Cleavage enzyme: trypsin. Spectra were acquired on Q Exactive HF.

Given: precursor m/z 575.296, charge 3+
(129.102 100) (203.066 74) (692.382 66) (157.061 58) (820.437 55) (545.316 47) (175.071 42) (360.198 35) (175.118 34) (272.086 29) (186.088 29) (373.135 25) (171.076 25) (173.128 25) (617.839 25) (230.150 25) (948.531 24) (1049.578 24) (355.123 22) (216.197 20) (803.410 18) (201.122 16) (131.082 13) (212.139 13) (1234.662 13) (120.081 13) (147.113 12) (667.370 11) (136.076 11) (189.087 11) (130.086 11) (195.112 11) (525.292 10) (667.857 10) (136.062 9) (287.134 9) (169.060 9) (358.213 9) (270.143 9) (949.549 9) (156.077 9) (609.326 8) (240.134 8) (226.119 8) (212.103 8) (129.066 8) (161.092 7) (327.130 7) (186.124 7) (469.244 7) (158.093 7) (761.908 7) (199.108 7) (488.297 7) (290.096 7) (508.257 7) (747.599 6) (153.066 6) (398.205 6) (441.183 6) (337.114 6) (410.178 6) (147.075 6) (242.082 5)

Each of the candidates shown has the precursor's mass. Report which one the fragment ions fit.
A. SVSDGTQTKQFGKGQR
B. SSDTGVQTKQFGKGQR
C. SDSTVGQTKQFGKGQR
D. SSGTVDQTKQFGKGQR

Which one? C, SDSTVGQTKQFGKGQR.

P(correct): 0.99
Annotation:
| m/z | ion |
|---|---|
| 120.081 | F immonium |
| 158.093 | y(1)-NH3+ |
| 161.092 | internal ST-CO |
| 171.076 | internal ST-H2O |
| 173.128 | internal TV-CO |
| 175.071 | a(2)+ |
| 175.118 | y(1)+ |
| 186.088 | internal GQ |
| 186.124 | internal GK |
| 189.087 | internal ST |
| 201.122 | internal TV |
| 203.066 | b(2)+ |
| 212.139 | internal TK-H2O |
| 230.150 | internal TK |
| 272.086 | b(3)-H2O+ |
| 287.134 | internal GQT |
| 290.096 | b(3)+ |
| 360.198 | y(3)+ |
| 373.135 | b(4)-H2O+ |
| 488.297 | y(4)+ |
| 525.292 | y(9)++ |
| 545.316 | y(5)+ |
| 609.326 | y(11)-NH3++ |
| 617.839 | y(11)++ |
| 667.370 | y(12)++ |
| 692.382 | y(6)+ |
| 803.410 | y(7)-NH3+ |
| 820.437 | y(7)+ |
| 948.531 | y(8)+ |
| 1049.578 | y(9)+ |
| 1234.662 | y(11)+ |